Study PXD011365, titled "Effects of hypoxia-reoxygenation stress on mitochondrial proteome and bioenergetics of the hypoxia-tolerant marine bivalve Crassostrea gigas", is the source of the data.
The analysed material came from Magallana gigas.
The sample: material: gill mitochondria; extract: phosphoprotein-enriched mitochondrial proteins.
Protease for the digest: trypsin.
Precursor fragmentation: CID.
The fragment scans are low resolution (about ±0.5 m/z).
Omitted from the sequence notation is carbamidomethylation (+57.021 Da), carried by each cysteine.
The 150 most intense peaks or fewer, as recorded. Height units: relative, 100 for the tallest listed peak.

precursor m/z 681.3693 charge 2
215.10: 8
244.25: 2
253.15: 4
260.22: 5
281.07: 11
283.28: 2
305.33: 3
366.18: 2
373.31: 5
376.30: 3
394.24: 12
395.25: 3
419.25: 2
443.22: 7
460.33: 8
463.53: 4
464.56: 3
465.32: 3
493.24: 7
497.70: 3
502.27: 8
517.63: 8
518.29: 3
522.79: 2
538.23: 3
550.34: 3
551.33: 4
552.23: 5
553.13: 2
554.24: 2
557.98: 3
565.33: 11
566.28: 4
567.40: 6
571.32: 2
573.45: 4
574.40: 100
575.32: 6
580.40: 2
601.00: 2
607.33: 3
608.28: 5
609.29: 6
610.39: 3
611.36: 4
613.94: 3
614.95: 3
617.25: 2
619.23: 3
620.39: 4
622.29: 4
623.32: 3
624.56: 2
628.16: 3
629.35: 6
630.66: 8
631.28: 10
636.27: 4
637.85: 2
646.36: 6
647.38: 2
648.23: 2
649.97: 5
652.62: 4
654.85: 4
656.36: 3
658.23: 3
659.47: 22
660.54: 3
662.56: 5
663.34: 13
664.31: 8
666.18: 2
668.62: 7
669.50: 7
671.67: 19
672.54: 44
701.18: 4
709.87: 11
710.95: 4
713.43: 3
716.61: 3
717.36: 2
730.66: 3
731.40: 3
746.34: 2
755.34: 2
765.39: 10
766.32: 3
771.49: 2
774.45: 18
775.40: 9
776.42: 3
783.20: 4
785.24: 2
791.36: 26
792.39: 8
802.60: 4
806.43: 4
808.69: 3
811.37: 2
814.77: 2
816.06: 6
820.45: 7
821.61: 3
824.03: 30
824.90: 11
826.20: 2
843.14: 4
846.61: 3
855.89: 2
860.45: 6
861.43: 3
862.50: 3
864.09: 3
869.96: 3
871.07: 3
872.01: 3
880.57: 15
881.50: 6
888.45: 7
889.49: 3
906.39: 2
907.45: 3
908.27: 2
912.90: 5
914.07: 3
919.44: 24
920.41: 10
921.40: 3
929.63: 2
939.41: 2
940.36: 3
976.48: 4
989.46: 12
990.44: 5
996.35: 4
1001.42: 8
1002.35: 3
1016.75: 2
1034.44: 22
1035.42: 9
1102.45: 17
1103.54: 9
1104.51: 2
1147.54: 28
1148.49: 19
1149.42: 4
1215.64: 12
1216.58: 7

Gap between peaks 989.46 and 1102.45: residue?
For a gap of 112.99, the match is leucine or isoleucine (L/I), with residue mass 113.08.

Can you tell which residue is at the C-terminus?
The residue is lysine (K).

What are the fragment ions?
* 260.22 = y2
* 373.31 = y3
* 502.27 = y4
* 631.28 = y5
* 791.36 = y6
* 919.44 = y7
* 460.33 = y7(2+)
* 1034.44 = y8
* 1147.54 = y9
* 574.40 = y9(2+)
* 215.10 = b2
* 443.22 = b4
* 571.32 = b5
* 731.40 = b6
* 860.45 = b7
* 989.46 = b8
* 1102.45 = b9
* 1215.64 = b10
* 565.33 = y9-H2O(2+)
* 672.54 = p-H2O(2+)
* 792.39 = y6+i
* 861.43 = b7+i
* 920.41 = y7+i
* 990.44 = b8+i
* 1035.42 = y8+i
* 1103.54 = b9+i
* 1148.49 = y9+i
* 1216.58 = b10+i

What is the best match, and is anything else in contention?
TILDKCEEIIK, probability 0.99

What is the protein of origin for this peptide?
71kDa heat shock connate protein (hsp70, Q9XZJ2), residues 575 to 585; it is shared, with other genes numbering 2.

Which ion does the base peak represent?
The identity of the m/z 574.40 peak is y9(2+): the last 9 residues (LDKCEEIIK), charge 2+.